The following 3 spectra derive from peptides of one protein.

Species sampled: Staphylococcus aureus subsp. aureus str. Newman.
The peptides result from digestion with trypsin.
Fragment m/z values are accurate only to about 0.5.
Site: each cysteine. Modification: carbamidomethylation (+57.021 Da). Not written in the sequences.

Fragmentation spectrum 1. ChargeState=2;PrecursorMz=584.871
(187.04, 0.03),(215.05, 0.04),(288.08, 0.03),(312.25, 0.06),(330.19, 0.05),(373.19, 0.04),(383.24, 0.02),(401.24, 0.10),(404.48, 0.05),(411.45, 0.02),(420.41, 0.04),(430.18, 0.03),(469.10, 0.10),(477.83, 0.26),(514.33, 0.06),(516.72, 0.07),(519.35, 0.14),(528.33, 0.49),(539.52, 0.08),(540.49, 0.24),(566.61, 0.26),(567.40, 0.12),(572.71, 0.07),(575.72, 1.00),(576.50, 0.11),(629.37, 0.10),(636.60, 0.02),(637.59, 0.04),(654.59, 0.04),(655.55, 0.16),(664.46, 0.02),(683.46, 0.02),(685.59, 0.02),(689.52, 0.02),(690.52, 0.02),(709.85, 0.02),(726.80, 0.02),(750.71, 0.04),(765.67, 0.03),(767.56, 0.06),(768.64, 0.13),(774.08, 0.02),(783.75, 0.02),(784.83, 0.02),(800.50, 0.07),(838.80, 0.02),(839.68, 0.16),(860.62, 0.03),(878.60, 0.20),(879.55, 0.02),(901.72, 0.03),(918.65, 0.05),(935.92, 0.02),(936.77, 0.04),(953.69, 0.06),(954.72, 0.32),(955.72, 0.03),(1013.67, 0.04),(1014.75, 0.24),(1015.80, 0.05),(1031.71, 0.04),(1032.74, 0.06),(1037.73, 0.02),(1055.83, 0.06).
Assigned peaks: prec-18^2 575.72 | y9^2 528.33 | y8 954.72 | y8^2 477.83 | y4 540.49 | b9 1014.75 | b8 878.60 | y5 655.55 | y7 839.68 | y9-18^2 519.35 | y6 768.64 | y8-18^2 469.10 | b6 629.37 | b4 401.24 | b5 514.33 | y9 1055.83 | b3-18 312.25 | b9 M+1 1015.80 | b3 330.19 | y3 404.48 | y7^2 420.41 | y8-18 936.77 | y5-18 637.59 | y6-18 750.71 | b8-18 860.62 | y8 M+1 955.72 | b8 M+1 879.55 | b4-18 383.24 | y9-18 1037.73
Call: ITDAIDK[Label:13C(6)15N(2)]LK[Label:13C(6)15N(2)]K[Label:13C(6)15N(2)] 99%

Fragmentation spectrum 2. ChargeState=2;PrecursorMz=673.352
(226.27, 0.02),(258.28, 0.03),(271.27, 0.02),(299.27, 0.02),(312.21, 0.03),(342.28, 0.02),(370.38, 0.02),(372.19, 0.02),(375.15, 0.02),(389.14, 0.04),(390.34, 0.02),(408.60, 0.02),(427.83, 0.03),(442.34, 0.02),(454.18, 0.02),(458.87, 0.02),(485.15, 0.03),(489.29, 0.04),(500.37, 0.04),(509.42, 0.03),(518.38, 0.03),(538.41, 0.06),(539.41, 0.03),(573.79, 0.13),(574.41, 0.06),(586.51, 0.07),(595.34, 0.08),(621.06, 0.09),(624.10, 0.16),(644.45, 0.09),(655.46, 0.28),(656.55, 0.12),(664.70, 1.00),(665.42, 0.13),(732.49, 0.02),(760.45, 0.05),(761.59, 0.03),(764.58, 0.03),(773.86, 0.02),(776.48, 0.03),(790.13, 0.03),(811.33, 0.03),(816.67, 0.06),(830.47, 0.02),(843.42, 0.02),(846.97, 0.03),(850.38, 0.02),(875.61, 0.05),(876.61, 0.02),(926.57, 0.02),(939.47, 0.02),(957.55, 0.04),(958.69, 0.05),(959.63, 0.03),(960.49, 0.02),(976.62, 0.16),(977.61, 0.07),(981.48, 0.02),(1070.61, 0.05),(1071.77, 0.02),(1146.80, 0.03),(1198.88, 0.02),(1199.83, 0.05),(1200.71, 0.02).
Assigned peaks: prec-18^2 664.70 | y8 976.62 | y11^2 624.10 | y10^2 595.34 | y8 M+1 977.61 | y9^2 538.41 | b10 1070.61 | y7 875.61 | b11 1199.83 | y8-18 958.69 | y6 760.45 | b9 957.55 | y4-18 500.37 | y3 389.14 | y4 518.38 | y6 M+1 761.59 | y2-18 258.28 | b4 370.38 | a4 342.28 | b3 271.27 | b11 M+1 1200.71 | y7 M+1 876.61 | b10 M+1 1071.77
Call: VGNVTDNKELEK 99%

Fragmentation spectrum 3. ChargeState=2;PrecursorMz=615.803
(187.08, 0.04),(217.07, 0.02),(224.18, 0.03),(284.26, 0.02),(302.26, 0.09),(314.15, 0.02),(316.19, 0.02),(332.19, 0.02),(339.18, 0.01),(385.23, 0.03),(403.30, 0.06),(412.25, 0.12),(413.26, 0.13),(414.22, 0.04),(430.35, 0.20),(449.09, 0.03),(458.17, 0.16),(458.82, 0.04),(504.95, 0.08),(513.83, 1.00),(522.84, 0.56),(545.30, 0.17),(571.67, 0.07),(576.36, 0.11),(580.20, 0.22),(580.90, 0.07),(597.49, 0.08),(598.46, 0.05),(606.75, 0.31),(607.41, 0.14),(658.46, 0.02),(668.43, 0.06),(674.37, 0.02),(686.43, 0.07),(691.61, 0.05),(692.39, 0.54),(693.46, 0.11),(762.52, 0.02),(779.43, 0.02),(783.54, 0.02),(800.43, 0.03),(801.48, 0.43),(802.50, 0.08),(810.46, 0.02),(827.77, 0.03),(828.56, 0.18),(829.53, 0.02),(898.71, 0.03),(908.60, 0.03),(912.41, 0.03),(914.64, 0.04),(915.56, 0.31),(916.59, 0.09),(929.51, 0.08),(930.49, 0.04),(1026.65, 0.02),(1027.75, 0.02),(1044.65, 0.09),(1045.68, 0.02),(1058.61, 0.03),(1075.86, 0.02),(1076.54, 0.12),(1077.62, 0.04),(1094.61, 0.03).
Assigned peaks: y8-18^2 513.83 | y8^2 522.84 | y5 692.39 | b7 801.48 | prec-18^2 606.75 | y7 915.56 | y3 430.35 | y6 828.56 | y4 545.30 | y3-17 413.26 | b9 1076.54 | y3-18 412.25 | y5 M+1 693.46 | y8 1044.65 | y2 302.26 | y7 M+1 916.59 | b8 929.51 | b7 M+1 802.50 | b6 686.43 | b6-18 668.43 | b4 403.30 | b2 187.08 | b8 M+1 930.49 | b9 M+1 1077.62 | y3-17 M+1 414.22 | b9-18 1058.61 | b4-18 385.23 | b8-17 912.41 | y5-18 674.37 | b7-18 783.54 | b3 316.19 | y6-18 810.46 | y8 M+1 1045.68 | y6 M+1 829.53 | y8-18 1026.65 | y2-18 284.26
Call: ADESK[Label:13C(6)15N(2)]FDQFK[Label:13C(6)15N(2)] 99%

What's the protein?
UPF0337 protein SAV1625 (SAV1625, Q99TM4).

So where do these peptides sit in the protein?
ADESKFDQFK (2-11), VGNVTDNKELEK (18-29), ITDAIDKLKK (51-60).

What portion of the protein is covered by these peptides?
Covered: 32 of 60 residues = 53%.